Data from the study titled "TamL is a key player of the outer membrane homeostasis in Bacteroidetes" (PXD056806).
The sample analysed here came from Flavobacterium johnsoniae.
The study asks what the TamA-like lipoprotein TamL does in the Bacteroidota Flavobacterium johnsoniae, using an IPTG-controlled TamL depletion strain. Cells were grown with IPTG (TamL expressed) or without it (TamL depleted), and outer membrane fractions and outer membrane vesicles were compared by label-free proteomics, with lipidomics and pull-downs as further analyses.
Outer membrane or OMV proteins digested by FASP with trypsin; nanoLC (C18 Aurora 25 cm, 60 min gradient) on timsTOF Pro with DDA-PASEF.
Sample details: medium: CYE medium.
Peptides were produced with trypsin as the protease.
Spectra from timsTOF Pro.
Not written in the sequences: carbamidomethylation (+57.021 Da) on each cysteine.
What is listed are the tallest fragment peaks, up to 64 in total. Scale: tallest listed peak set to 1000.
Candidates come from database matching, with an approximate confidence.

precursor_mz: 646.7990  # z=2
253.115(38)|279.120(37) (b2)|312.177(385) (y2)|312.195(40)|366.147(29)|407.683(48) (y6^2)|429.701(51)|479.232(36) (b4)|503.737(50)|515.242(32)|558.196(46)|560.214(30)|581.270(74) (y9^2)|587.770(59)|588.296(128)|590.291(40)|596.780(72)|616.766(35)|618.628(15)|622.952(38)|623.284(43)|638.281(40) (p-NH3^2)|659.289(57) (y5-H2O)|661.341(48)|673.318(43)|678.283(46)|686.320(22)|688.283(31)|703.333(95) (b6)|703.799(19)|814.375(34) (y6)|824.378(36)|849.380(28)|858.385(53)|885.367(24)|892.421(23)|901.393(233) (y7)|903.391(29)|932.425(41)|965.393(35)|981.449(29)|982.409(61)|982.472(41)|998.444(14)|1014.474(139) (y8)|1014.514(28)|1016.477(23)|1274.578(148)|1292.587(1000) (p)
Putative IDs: {"MFLSHSYDHR": 0.99}
PTMs: none; Molecular formula: C57H81N17O16S; Precursor mass error: +5.1 ppm; Intensity explained: 58%; Cleavages seen: 6 of 9; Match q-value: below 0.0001; Order not shown by the fragments: H5-S6, Y7-D8, H9-R10